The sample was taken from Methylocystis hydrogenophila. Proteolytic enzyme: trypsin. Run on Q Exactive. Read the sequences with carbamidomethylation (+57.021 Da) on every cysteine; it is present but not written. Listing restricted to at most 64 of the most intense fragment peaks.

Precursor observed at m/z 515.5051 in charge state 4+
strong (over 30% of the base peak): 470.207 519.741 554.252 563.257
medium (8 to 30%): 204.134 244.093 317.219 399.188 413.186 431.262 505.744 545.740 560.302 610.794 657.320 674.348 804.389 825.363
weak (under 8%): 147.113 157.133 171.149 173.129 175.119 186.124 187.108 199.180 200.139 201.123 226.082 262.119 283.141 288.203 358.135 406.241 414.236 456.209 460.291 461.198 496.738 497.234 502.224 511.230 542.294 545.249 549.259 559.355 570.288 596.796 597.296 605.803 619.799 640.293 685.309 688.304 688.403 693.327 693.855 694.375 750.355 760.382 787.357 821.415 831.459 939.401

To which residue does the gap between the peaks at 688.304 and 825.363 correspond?
Between the peaks lies a gap of 137.059, matching histidine (H), for which the residue mass is 137.059.

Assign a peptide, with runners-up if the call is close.
DRTEWHNVSIFNENLGK
Estimated confidence: 0.99

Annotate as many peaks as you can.
147.113 is y1 +K, 204.134 is y2 +G, 317.219 is y3 +L, 431.262 is y4 +N, 560.302 is y5 +E, 674.348 is y6 +N, 821.415 is y7 +F, 502.224 is b4, 688.304 is b5 +W, 825.363 is b6 +H, 413.186 is b6 2+, 939.401 is b7 +N, 470.207 is b7 2+, 519.741 is b8 2+ +V, 563.257 is b9 2+ +S, 619.799 is b10 2+ +I, 693.327 is b11 2+ +F, 750.355 is b12 2+ +N, 186.124 is y2-H2O, 187.108 is y2-NH3, 414.236 is y4-NH3, 542.294 is y5-H2O, 657.320 is y6-NH3, 804.389 is y7-NH3, 461.198 is b7-H2O 2+, 511.230 is b8-NH3 2+, 554.252 is b9-H2O 2+, 610.794 is b10-H2O 2+, 173.129 is internal SI-CO, 201.123 is internal SI, 226.082 is internal NE-H2O, 244.093 is internal NE, 262.119 is internal FN, 358.135 is internal NEN

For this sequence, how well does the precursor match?
The expected m/z is 515.5053, making the error -0.3 ppm.